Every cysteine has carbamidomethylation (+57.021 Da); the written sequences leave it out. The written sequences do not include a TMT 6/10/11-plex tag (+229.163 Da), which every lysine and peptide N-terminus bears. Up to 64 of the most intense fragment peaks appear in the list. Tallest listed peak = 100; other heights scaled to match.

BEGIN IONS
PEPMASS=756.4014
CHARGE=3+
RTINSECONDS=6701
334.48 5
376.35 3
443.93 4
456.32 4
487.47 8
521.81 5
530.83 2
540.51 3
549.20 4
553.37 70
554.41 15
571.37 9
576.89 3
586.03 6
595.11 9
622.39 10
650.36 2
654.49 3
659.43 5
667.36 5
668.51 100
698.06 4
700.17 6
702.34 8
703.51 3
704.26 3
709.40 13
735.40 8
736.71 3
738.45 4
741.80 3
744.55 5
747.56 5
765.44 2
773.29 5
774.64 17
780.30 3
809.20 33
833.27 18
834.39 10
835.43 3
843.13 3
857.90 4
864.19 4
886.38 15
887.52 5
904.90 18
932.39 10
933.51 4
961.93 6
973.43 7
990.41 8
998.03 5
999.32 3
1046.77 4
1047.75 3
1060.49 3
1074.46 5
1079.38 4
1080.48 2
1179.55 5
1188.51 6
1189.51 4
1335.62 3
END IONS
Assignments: {"y4": 456.32, "y5": 553.37, "y7": 833.27, "y8": 932.39, "y9": 1079.38, "b3": 571.37, "b5": 773.29, "b6": 886.38, "b7": 973.43, "b7(2+)": 487.47, "b8": 1060.49, "b9": 1188.51, "b10": 1335.62, "b10(2+)": 668.51, "b12(2+)": 774.64, "b16(2+)": 990.41, "y6-H3PO4": 622.39, "y7-H3PO4": 735.40, "b13-H3PO4(2+)": 809.20, "b17-H3PO4(2+)": 998.03, "b9(2+) or y10-H2O(2+)": 595.11, "y5 iso1": 554.41, "b6 iso1": 887.52, "y8 iso1": 933.51, "y9 iso1": 1080.48}
Likeliest peptide: ELVSDLSSQFVIS(+79.97)PPALR - high, 99%
PTMs: phosphorylation on S13
Calculated monoisotopic mass: 2266.1813 Da
Error: +0.5 ppm
Share of listed intensity explained: 67%
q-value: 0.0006
Measured neutral mass: 2266.182 Da

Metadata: This sample is of Homo sapiens origin. Proteins were proteolysed with trypsin. These are CID spectra acquired on Orbitrap Fusion Lumos. MS2 resolution: low (0.5 m/z tolerance).